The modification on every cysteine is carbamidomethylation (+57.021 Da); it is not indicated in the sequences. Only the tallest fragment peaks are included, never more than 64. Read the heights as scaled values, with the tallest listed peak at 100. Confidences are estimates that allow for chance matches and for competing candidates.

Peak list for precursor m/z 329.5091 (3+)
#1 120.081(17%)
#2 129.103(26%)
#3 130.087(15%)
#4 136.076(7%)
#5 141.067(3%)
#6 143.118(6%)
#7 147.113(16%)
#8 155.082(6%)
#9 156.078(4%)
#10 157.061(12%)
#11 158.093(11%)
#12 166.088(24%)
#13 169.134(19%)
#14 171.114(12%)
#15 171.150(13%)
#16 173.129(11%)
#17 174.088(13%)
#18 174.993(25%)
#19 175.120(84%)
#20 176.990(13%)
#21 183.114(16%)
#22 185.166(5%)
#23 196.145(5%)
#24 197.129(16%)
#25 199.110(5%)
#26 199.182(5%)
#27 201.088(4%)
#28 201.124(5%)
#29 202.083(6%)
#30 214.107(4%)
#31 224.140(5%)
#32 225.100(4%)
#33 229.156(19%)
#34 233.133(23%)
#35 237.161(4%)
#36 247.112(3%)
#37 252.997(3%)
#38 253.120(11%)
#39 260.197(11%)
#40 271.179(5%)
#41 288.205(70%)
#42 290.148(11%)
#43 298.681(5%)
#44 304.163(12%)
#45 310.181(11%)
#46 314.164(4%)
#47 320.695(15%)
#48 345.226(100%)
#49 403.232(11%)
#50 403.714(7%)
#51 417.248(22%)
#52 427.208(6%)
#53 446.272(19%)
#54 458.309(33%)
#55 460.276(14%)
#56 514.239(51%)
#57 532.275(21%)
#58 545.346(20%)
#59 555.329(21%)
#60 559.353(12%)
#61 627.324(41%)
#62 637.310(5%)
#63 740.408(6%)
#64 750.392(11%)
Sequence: VM[Oxidation]ILSHDR
Probability correct: 99%
Mods: oxidation on M2 | Formula: C41H71N13O13S | Bond coverage: 6 of 7 | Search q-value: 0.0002 | Observed mass: 985.505 Da
Identified fragments:
158.093 → y1-NH3+
175.120 → y1+
183.114 → b2-CH4SO+
214.107 → y3++
247.112 → b2+
290.148 → y2+
314.164 → y5++
427.208 → y3+
514.239 → y4+
627.324 → y5+
740.408 → y6+

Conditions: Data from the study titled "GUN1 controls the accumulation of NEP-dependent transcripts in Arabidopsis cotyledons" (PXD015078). The sample is from Arabidopsis thaliana. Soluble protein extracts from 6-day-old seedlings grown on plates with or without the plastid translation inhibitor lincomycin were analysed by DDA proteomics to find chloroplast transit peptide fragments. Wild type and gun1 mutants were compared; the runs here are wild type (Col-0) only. The sample: strain: Col-0; genotype: wild type; material: seedlings (cotyledons); treatment: none (no lincomycin); time: 6 days after sowing; extract: soluble protein fraction. Proteolysis was carried out with trypsin. Note that the instrument was Q Exactive.